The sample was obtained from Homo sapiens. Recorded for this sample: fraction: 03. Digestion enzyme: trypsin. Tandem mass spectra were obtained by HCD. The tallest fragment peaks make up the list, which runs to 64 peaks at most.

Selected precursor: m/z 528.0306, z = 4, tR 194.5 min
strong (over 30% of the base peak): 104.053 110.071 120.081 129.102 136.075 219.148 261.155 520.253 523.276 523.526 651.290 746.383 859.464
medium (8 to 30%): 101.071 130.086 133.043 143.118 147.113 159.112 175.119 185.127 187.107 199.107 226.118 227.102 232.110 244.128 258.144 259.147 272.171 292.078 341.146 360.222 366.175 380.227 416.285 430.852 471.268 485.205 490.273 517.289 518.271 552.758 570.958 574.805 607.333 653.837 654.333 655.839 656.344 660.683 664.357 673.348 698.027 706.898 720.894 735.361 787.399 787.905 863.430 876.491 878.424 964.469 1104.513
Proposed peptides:
- QGIVHLDLKPENIMC[+57.0215]VNK picked at isotope +1 (0.90)
PTMs: carbamidomethylation on C15
Bonds covered: 12 of 17
Protein match: Myosin light chain kinase, smooth muscle (MYLK, Q15746)
Protein positions: 1579-1596
Precursor neutral mass: 2108.093 Da (M+1 peak)
Order not shown by the fragments: G2-V4, L6-D7, P10-E11, N12-I13
Fragment ions: 129.102 (y1-18) | 520.253 (y4) | 651.290 (y5) | 110.071 (Imm-H) | 261.155 (y2) | 746.383 (b7-17) | 523.276 (parent-18^4) | 523.526 (parent-17^4) | 104.053 (Imm-M) | 859.464 (b8-17) | 518.271 (b5-17) | 147.113 (y1) | 341.146 (internal PEN) | 1104.513 (y9) | 227.102 (internal PE) | 664.357 (b12-17^2) | 570.958 (y14^3) | 130.086 (y1-17) | 607.333 (b11-17^2) | 259.147 (b5-18^2) | 720.894 (b13-17^2) | 244.128 (y2-17) | 133.043 (Imm-C(cam)) | 292.078 (internal MC[+57.0215]) | 380.227 (b4-18) | 360.222 (y3) | 660.683 (y17^3) | 876.491 (b8) | 517.289 (b5-18) | 552.758 (y9^2) | 787.905 (y13^2 iso1) | 673.348 (y11^2) | 199.107 (internal PE-28) | 101.071 (a1) | 787.399 (y13^2) | 878.424 (y7) | 366.175 (internal HLD)